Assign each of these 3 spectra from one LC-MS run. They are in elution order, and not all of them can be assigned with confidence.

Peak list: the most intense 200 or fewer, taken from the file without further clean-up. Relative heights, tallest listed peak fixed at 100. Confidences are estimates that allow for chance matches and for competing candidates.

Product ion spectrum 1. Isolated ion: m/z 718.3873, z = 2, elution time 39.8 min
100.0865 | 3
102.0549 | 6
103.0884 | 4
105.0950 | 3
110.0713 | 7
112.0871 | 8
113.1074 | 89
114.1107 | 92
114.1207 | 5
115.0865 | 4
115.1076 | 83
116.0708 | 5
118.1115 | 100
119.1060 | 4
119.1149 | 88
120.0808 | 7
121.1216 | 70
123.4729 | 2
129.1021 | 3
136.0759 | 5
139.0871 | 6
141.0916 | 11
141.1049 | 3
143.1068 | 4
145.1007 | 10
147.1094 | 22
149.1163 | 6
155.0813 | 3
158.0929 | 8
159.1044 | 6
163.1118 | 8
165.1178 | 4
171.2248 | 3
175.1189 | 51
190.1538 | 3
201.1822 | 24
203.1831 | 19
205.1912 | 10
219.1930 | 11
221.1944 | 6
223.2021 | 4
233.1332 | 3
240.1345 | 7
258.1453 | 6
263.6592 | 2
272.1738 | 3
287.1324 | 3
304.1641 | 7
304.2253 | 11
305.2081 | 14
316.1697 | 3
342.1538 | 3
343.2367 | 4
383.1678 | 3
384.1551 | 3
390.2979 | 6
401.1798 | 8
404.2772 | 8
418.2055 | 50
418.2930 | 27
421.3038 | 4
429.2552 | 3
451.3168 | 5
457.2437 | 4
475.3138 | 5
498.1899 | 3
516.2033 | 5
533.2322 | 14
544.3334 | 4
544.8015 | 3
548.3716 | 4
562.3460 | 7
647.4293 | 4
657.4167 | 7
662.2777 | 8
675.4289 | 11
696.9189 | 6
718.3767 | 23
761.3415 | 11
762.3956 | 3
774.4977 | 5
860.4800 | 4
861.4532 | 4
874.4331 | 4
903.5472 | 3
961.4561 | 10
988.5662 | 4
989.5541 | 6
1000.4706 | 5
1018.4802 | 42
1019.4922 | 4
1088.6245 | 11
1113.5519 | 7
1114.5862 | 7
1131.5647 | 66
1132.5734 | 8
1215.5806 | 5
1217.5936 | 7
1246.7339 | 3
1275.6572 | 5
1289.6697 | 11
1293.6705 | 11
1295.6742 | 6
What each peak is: 175.12 = y1 +R; 304.16 = y2 +E; 418.21 = y3 +N; 533.23 = y4 +N(+0.98); 662.28 = y5 +E; 761.34 = y6 +V; 874.43 = y7 +L; 961.46 = y8 +S; 1018.48 = y9 +G; 418.29 = b1 +(+304.21)-L; 475.31 = b2 +G; 562.35 = b3 +S; 675.43 = b4 +L; 774.50 = b5 +V; 903.55 = b6 +E; 158.09 = y1-NH3; 287.13 = y2-NH3; 401.18 = y3-NH3; 516.20 = y4-NH3; 1000.47 = y9-H2O; 544.33 = b3-H2O; 657.42 = b4-H2O; 1114.59 = b8-H2O; 390.30 = a1; 240.13 = internal GSL-H2O; 258.15 = internal GSL; 102.05 = imm. E; 112.09 = imm. R-NH3; 113.11 = tag reporter; 114.11 = tag reporter; 114.12 = tag reporter; 115.11 = tag reporter; 118.11 = tag reporter; 119.11 = tag reporter; 119.11 = tag reporter; 121.12 = tag reporter; 1019.49 = y9 M+1
Putative IDs:
#1 (+304.21)-LGSLVEN(+0.98)NER: firm, 99%
Mods: an iTRAQ 8-plex tag on the N-terminus and deamidation on N7
Elemental formula: C53[13C]7H102N17[15N]O22
Cleavages seen: 9 of 9
Order taken from the database: none

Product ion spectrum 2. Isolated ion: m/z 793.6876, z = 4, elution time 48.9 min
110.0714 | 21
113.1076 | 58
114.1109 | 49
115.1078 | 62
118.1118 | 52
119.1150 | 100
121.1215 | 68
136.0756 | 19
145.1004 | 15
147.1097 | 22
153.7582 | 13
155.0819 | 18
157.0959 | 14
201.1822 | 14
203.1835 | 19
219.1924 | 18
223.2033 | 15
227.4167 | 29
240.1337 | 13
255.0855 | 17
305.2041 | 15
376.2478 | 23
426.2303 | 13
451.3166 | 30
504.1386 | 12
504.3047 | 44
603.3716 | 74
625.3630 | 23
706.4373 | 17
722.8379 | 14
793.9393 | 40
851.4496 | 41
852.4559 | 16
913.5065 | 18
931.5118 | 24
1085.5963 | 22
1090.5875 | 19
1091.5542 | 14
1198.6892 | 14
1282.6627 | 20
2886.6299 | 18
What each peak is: 451.32 = y1 +K(+304.21); 625.36 = y2 +C(+71.04); 851.45 = y4 +PE; 426.23 = y4++; 1090.59 = y7 +PAA; 376.25 = b1 +(+304.21)-A; 504.30 = b2 +Q; 603.37 = b3 +V; 931.51 = b7; 1085.60 = b9 +PG; 1198.69 = b10 +L; 913.51 = b7-H2O; 155.08 = internal PG; 240.13 = internal PAA; 113.11 = tag reporter; 114.11 = tag reporter; 115.11 = tag reporter; 118.11 = tag reporter; 119.12 = tag reporter; 121.12 = tag reporter; 852.46 = y4 M+1
Putative IDs:
#1 (+304.21)-AQVPGSSPGLLSLSLNQQPAAPEC(+71.04)K(+304.21): tentative, 40%

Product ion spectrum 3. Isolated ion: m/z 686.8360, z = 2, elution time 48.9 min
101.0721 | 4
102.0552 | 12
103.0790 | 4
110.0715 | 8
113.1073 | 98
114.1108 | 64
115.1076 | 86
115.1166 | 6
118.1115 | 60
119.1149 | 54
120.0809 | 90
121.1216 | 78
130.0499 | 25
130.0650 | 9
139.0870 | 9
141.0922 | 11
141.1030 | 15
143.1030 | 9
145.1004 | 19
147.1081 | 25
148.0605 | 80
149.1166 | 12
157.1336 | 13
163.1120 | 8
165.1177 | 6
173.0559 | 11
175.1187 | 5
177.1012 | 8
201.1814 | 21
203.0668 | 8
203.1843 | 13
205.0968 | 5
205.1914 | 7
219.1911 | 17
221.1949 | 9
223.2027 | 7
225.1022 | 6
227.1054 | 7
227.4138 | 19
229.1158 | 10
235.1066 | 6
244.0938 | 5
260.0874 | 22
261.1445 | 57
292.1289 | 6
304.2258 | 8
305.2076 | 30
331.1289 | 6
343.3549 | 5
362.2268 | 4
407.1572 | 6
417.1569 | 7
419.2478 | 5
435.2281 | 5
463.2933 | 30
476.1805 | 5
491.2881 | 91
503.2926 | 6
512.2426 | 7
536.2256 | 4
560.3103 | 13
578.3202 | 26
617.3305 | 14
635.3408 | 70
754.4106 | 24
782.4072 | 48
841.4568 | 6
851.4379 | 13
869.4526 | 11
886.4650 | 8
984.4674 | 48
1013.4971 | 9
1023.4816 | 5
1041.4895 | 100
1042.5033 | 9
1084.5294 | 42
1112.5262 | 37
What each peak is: 148.06 = y1 +E; 261.14 = y2 +I; 491.29 = b1 +(+304.21)-W; 578.32 = b2 +S; 635.34 = b3 +G; 782.41 = b4 +F; 869.45 = b5 +S; 984.47 = b6 +D; 1041.49 = b7 +G; 1112.53 = b8 +A; 130.05 = y1-H2O; 560.31 = b2-H2O; 617.33 = b3-H2O; 851.44 = b5-H2O; 1023.48 = b7-H2O; 463.29 = a1; 754.41 = a4; 1013.50 = a7; 1084.53 = a8; 173.06 = internal DG; 177.10 = internal GF-CO; 203.07 = internal SD; 205.10 = internal GF; 235.11 = internal FS; 244.09 = internal DGA; 260.09 = internal SDG; 292.13 = internal SGF; 407.16 = internal GFSD; 102.06 = imm. E; 113.11 = tag reporter; 114.11 = tag reporter; 115.11 = tag reporter; 115.12 = tag reporter; 118.11 = tag reporter; 119.11 = tag reporter; 121.12 = tag reporter
Putative IDs:
#1 (+304.21)-WSGFSDGAIE: firm, 99%
Mods: an iTRAQ 8-plex tag on the N-terminus
Elemental formula: C55[13C]7H89N14[15N]O20
Cleavages seen: 9 of 9
Order taken from the database: none

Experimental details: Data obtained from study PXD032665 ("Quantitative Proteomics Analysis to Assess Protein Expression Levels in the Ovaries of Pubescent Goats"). Sample species: Capra hircus. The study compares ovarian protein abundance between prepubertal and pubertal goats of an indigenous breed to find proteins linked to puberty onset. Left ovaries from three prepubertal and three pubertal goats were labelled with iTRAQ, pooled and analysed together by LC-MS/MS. Ovarian proteins extracted, trypsin digested, iTRAQ labelled and pooled; Easy-nLC 1200 C18 nano-LC (60 min gradient) coupled to Orbitrap Exploris 480, nano-ESI positive, data-dependent acquisition with HCD. Sample conditions: strain: Anhui white goat; material: ovary; itraq mix: prepubertal and pubertal ovaries. enzyme=trypsin.